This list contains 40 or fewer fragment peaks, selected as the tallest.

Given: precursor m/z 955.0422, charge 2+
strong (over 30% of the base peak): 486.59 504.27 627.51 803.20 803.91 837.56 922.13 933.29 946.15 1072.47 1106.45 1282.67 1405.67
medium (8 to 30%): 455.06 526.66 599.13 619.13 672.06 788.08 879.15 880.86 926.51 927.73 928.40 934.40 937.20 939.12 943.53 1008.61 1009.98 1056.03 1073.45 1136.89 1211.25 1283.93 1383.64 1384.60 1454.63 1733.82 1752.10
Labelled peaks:
y2 +QK[TMT6plex]	504.27
y3 +D	619.13
y5 +AL	803.20
y8 +PGD	1072.47
y10 +PL	1282.67
y11 +T	1383.64
y12 +A	1454.63
b2 +[TMT6plex]-PQ	455.06
b4 +AT	627.51
b6 +PL	837.56
b9 +PGD	1106.45
b12 +ALD	1405.67
a4	599.13
p-H2O^2+	946.15
y8 isotope	1073.45
y11 isotope	1384.60
Suggested sequence: [TMT6plex]-PQATPLPGDALDQK[TMT6plex] [99%]
Mods: a TMT 6/10/11-plex tag on the N-terminus and a TMT 6/10/11-plex tag on K14
Molecular formula: C79[13C]8H143N19[15N]2O26
Calculated monoisotopic mass: 1908.0722 Da
Matched intensity: 57%
Bonds covered: 7 of 13
Protein: Ras-responsive element-binding protein 1 (RREB1, Q92766)
Neutral mass: 1908.070 Da
Residues whose order the peaks leave open: P1-Q2, P5-L6, P7-D9, A10-L11, Q13-K14

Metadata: This one is from Homo sapiens. The study introduces iDAPT, a combined transposase/peroxidase method that tags DNA and proteins at accessible chromatin, and uses iDAPT-MS to identify proteins bound to open chromatin. It was applied to human leukemia cell lines, including granulocytic differentiation of acute promyelocytic leukemia cells. Conditions are multiplexed by TMT labelling within each run. Experimental condition: material: nuclear lysate; extract: streptavidin enrichment of biotin-tagged chromatin proteins. The protein sample was treated with trypsin for digestion. Instrument: LTQ Orbitrap; fragmentation: CID. The fragment scans are low resolution (about ±0.5 m/z).